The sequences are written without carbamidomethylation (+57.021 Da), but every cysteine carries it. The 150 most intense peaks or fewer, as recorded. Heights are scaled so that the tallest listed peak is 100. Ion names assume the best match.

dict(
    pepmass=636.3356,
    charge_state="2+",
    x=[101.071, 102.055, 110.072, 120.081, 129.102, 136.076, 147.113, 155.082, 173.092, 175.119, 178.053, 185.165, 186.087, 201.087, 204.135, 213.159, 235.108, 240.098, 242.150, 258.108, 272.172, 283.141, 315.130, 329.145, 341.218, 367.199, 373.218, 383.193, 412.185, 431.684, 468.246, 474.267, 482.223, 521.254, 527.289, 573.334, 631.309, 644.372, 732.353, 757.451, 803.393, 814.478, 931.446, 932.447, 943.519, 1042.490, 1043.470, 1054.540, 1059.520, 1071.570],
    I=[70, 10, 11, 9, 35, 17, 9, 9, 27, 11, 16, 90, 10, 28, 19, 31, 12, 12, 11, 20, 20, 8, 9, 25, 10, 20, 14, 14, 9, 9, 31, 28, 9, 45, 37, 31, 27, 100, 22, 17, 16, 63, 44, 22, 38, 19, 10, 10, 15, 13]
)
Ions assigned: Q immonium = 101.071; E immonium = 102.055; a2+ = 173.092; y1+ = 175.119; b2+ = 201.087; int(GIA) = 242.150; y2+ = 272.172; int(QEG) = 315.130; b3+ = 329.145; int(GIAV) = 341.218; y3+ = 373.218; y4+ = 474.267; y10-H2O++ = 527.289; y5+ = 573.334; y6+ = 644.372; y7+ = 757.451; y8+ = 814.478; y9+ = 943.519; y10+ = 1071.570
Top candidate: AEQEGIAVTTPR (prob. 99%)
Mods: none
Chemical formula: C53H90N16O20
Calculated monoisotopic mass: 1270.6517 Da

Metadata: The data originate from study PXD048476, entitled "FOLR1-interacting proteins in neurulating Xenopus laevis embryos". Origin (species): Xenopus laevis. Stage 16 embryo lysates; FOLR1 immunoprecipitation with cross-linked protein G beads; short SDS-PAGE run; in-gel trypsin digestion; nanoLC C18 separation on Q Exactive Plus; top 15 HCD data-dependent acquisition; X! Tandem search. The protease here was trypsin.